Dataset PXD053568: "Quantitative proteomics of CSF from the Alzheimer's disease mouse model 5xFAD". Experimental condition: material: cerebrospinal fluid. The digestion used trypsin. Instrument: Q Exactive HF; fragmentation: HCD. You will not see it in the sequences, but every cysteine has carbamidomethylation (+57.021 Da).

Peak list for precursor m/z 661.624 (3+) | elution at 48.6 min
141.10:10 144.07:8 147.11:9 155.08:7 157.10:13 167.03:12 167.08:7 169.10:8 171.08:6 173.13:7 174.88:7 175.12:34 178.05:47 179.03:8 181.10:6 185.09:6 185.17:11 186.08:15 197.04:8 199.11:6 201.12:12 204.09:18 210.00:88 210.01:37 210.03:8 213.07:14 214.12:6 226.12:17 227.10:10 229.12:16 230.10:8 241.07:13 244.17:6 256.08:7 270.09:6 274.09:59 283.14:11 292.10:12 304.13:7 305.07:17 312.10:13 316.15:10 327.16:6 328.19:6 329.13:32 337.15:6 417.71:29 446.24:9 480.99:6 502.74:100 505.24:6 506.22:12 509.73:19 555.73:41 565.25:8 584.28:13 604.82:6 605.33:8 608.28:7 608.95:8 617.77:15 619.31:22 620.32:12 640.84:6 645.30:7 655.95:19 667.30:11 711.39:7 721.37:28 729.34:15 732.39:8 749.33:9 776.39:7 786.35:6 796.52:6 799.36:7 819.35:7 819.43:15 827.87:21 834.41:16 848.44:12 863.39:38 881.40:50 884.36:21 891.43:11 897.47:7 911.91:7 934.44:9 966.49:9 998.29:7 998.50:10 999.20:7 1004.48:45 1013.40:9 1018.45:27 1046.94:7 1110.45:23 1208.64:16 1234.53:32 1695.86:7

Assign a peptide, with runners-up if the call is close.
1) CPAGTYVSEHCTNMSLR (confident, 99%)

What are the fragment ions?
175.12 is y1 | 226.12 is int PAG | 230.10 is a2 | 316.15 is int VSE | 327.16 is int PAGT | 329.13 is b3 | 509.73 is y8^2 | 608.28 is y16^3 | 617.77 is y10^2 | 620.32 is y5 | 655.95 is parent-NH3^3 | 667.30 is y11^2 | 721.37 is y6 | 749.33 is b7 | 799.36 is y13^2 | 819.35 is y14-NH3^2 | 827.87 is y14^2 | 863.39 is y15^2 | 881.40 is y7 | 911.91 is y16^2 | 1018.45 is y8 | 1234.53 is y10